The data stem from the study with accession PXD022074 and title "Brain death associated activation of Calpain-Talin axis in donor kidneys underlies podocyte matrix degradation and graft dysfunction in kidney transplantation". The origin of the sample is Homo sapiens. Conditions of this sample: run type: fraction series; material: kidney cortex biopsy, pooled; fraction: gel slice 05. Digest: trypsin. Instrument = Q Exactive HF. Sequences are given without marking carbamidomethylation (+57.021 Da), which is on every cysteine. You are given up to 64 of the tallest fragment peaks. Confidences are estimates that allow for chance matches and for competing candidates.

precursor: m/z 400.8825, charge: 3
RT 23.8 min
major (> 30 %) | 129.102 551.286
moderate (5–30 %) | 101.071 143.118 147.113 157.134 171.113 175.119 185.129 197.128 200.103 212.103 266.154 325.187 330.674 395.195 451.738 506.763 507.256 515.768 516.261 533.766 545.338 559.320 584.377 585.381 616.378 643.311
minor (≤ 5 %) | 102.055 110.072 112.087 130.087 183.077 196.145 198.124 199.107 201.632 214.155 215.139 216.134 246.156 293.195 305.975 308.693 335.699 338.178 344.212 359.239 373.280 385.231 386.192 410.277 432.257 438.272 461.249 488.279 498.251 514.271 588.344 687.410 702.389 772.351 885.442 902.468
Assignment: VAQLEEERAR
Reliability: very high
Mods: none
Chemical formula: C49H85N17O18
Mass error: -0.1 ppm
Share of listed intensity explained: 39%
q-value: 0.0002
Assignments: y(1) 175.119; y(2) 246.156; y(3) 2+ 201.632; y(4) 2+ 266.154; y(5) 2+ 330.674; y(6) 2+ 395.195; y(7) 902.468; y(7) 2+ 451.738; y(8) 2+ 515.768; y(9) 2+ 551.286; b(2) 171.113; y(3)-NH3 385.231; y(4)-NH3 514.271; y(5)-NH3 643.311; y(6)-NH3 772.351; y(6)-H2O 2+ 386.192; y(7)-NH3 885.442; y(8)-H2O 2+ 506.763; y(8)-NH3 2+ 507.256; a(2) 143.118; imm Q 101.071; imm E 102.055; imm R-NH3 112.087